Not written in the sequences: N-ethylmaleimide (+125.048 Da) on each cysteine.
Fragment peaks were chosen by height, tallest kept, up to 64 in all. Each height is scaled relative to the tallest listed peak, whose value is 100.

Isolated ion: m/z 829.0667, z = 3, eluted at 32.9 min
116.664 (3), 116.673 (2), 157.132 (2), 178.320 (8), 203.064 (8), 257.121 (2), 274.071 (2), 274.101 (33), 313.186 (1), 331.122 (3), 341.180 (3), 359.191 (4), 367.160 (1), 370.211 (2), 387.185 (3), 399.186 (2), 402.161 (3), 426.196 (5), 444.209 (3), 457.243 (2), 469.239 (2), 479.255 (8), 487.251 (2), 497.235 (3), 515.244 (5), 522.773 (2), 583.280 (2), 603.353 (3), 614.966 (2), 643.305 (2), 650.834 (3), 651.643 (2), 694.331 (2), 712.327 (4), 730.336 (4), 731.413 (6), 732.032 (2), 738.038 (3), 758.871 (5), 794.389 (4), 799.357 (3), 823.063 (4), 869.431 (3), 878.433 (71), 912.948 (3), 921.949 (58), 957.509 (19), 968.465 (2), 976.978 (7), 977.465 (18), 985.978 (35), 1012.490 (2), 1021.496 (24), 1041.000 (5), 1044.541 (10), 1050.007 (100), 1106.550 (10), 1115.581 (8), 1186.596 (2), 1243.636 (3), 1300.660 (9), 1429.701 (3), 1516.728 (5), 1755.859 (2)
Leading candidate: SDALGAQSPAASEGGAASPEGAAAGTRK, 99%
Molecular formula: C100H165N33O41 | Share of listed intensity explained: 91% | Bond coverage: 17 of 27 | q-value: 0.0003 | Protein: FGENESH: predicted gene_10.100 protein (FGENESH: predicted gene_10.100, A0A0K3CL37) | Species: Rhodotorula toruloides
Identified fragments:
116.664 3 unknown
116.673 2 unknown
157.132 2 unknown
178.320 8 unknown
203.064 8 b2
257.121 2 unknown
274.071 2 unknown
274.101 33 b3
313.186 1 ALGA internal
331.122 3 SEGG internal
341.180 3 unknown
359.191 4 a4
367.160 1 unknown
370.211 2 unknown
387.185 3 b4
399.186 2 unknown
402.161 3 unknown
426.196 5 b5-H2O
444.209 3 b5
457.243 2 unknown
469.239 2 unknown
479.255 8 y10++
487.251 2 a6
497.235 3 b6-H2O
515.244 5 b6
522.773 2 y11++
583.280 2 unknown
603.353 3 y6
614.966 2 unknown
643.305 2 b7
650.834 3 y15++
651.643 2 unknown
694.331 2 unknown
712.327 4 b8-H2O
730.336 4 b8
731.413 6 y8
732.032 2 unknown
738.038 3 y25+++
758.871 5 y17++
794.389 4 y18++
799.357 3 unknown
823.063 4 parent-H2O+++
869.431 3 y20-H2O++
878.433 71 y20++
912.948 3 y21-H2O++
921.949 58 y21++
957.509 19 y10
968.465 2 unknown
976.978 7 y22-H2O++
977.465 18 y22-NH3++
985.978 35 y22++
1012.490 2 y23-H2O++
1021.496 24 y23++
1041.000 5 y24-H2O++
1044.541 10 y11
1050.007 100 y24++
1106.550 10 y25++
1115.581 8 y12
1186.596 2 unknown
1243.636 3 y14
1300.660 9 y15
1429.701 3 y16
1516.728 5 y17
1755.859 2 y20

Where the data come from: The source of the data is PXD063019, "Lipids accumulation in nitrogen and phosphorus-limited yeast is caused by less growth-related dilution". The study's record names Yarrowia lipolytica and Rhodotorula toruloides. Sample conditions: strain: IFO0880; material: cells; method: label-free data-dependent acquisition, Orbitrap Fusion Lumos. Enzyme: trypsin. Fragmentation type: HCD.